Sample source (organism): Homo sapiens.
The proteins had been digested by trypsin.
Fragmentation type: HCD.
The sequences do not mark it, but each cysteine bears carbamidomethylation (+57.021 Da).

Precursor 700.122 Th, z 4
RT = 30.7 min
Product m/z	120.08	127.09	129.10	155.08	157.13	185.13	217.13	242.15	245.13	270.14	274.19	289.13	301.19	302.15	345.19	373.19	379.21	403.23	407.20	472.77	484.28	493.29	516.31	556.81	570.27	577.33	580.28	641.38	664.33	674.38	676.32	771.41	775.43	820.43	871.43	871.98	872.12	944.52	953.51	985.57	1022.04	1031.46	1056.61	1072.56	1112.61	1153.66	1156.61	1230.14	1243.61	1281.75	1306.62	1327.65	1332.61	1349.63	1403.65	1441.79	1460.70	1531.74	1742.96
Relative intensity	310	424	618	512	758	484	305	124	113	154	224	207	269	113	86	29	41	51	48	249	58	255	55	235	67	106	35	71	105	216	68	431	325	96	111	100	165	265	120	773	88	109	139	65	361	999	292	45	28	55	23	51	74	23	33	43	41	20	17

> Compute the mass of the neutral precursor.
2796.459 Da, from (m/z − 1.00728) × 4.

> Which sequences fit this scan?
LAGPFPATHYSTLCKPAPLTGTLEVR
Match probability: 99%

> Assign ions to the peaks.
  120.08 immonium F
  127.09 int. GP-CO
  155.08 int. GP
  157.13 a2
  185.13 b2
  217.13 int. PF-CO
  242.15 b3
  245.13 int. PF
  270.14 int. PAT
  274.19 y2
  289.13 int. CK
  302.15 int. GPF
  373.19 int. AGPF
  403.23 y3
  407.20 int. PATH
  484.28 y9-H2O 2+
  493.29 y9 2+
  516.31 y4
  570.27 int. PATHY
  577.33 y11 2+
  641.38 y12 2+
  674.38 y6
  771.41 y21 3+
  775.43 y7
  820.43 y22 3+
  871.98 y16 2+
  953.51 y17 2+
  985.57 y9
  1022.04 y18 2+
  1056.61 y10
  1072.56 y19 2+
  1153.66 y11
  1156.61 y21 2+
  1230.14 y22 2+
  1243.61 b12
  1281.75 y12
  1441.79 y13
  1742.96 y16

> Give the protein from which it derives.
Serine/threonine-protein kinase N1 (PKN1, Q16512), residues 304 to 329.